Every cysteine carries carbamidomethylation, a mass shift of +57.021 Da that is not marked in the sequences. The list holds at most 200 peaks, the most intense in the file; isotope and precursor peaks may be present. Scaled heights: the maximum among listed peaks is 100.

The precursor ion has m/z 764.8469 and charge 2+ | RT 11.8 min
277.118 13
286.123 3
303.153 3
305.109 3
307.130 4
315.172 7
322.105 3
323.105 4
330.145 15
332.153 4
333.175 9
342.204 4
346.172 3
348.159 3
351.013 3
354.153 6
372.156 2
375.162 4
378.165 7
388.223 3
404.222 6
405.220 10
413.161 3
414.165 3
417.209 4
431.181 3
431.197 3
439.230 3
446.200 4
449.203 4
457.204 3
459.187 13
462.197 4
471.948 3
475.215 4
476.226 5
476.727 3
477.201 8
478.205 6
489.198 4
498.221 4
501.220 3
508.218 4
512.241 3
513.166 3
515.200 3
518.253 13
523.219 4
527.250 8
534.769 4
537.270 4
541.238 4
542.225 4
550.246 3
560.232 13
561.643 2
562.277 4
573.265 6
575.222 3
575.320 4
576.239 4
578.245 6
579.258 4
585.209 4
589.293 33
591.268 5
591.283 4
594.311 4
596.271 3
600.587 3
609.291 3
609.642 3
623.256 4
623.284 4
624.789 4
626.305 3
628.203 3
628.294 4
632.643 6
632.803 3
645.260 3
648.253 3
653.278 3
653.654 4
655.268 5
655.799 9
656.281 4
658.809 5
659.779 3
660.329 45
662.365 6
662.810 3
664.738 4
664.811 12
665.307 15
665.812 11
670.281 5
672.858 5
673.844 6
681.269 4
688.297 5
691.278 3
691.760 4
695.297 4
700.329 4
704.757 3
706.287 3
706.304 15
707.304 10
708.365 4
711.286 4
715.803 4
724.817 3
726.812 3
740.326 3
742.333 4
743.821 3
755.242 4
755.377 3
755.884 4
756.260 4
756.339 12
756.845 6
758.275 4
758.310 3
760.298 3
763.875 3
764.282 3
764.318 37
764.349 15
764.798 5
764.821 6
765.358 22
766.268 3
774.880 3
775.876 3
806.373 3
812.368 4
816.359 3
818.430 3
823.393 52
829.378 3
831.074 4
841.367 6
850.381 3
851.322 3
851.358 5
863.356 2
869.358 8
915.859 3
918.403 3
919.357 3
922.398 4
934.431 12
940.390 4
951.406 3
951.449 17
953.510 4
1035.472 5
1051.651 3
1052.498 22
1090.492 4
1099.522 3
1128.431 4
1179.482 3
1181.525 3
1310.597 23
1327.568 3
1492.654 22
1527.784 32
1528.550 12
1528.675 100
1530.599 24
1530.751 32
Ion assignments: 333.175 = y3 +EGK; 404.222 = y4 +A; 518.253 = y5 +N; 589.293 = y6 +A; 660.329 = y7 +A; 823.393 = y8 +Y; 951.449 = y9 +Q; 476.226 = y9++; 1052.498 = y10 +T; 1181.525 = y11 +E; 591.268 = y11++; 664.811 = y12++ +F; 700.329 = y13++ +A; 348.159 = b3 +EAF; 477.201 = b4 +E; 578.245 = b5 +T; 706.304 = b6 +Q; 869.358 = b7 +Y; 940.390 = b8 +A; 315.172 = y3-H2O; 501.220 = y5-NH3; 806.373 = y8-NH3; 934.431 = y9-NH3; 1035.472 = y10-NH3; 1310.597 = y12-H2O; 655.799 = y12-H2O++; 330.145 = b3-H2O; 459.187 = b4-H2O; 560.232 = b5-H2O; 688.297 = b6-H2O; 851.358 = b7-H2O; 922.398 = b8-H2O; 1179.482 = b11-NH3; 449.203 = a4; 550.246 = a5; 841.367 = a7; 756.339 = precursor-NH3++; 277.118 = int(FE); 378.165 = int(FET); 476.727 = y9++ 13C; 665.307 = y12++ 13C; 665.812 = y12++ 13C2; 707.304 = b6 13C; 756.845 = precursor-NH3++ 13C
Top hit: EAFETQYAANAEGK
Confidence: 0.99
Formula: C66H97N17O25 | Mass error: -3.2 ppm | Backbone bonds with an ion: 11 of 13 | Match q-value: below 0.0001 | Source protein: Uncharacterized protein (Amuc_2112, B2UPP3) | Organism: Akkermansia muciniphila | Observed mass: 1527.679 Da | Residues the ladder does not order: E12-K14

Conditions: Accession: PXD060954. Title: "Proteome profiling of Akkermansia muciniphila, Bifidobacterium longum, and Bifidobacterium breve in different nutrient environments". Source species: Akkermansia muciniphila ATCC BAA-835. The sample: strain: ATCC BAA-835; treatment: monoculture; medium: BHI base medium; material: cell pellet; time: 24 h. Digestion protease: trypsin. Instrument used: timsTOF Pro.